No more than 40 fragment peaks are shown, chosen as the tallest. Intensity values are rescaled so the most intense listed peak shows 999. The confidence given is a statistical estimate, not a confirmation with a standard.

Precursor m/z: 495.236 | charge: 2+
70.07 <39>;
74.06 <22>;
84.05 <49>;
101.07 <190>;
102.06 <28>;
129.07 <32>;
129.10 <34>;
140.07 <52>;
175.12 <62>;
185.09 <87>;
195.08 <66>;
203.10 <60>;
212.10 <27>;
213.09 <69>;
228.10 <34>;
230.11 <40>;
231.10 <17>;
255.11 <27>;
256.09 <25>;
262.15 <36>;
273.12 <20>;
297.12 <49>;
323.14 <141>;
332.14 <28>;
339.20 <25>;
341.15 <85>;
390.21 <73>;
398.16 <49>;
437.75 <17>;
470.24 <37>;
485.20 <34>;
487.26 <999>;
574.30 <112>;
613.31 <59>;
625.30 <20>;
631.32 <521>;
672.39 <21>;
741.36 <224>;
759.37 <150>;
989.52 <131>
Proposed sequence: ETQGSPGASR [very strong]
Molecular formula: C38H64N14O17; Share of listed intensity explained: 83%; Cleavages seen: 7 of 9; Precursor neutral mass: 988.457 Da; Residues whose order the peaks leave open: E1-T2, G7-A8
Ion assignments:
70.07: immonium P
74.06: immonium T
84.05: immonium E-H2O
101.07: immonium Q
102.06: a1
129.07: int GA
175.12: y1
185.09: int SP
203.10: a2
212.10: int TQ-H2O
213.09: b2-H2O
230.11: int TQ
231.10: b2
255.11: int QGS-H2O
262.15: y2
273.12: int QGS
341.15: b3-H2O
390.21: y4
398.16: b4-H2O
470.24: y5-NH3
485.20: b5-H2O
487.26: y5
574.30: y6
613.31: y7-H2O
631.32: y7
741.36: y8-H2O
759.37: y8

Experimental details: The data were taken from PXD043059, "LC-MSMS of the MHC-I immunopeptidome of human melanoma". This sample is of Homo sapiens origin. Sample conditions: extract: MHC class I immunoprecipitated peptides. Sample preparation did not include digestion with a protease. Data acquired on orbitrap.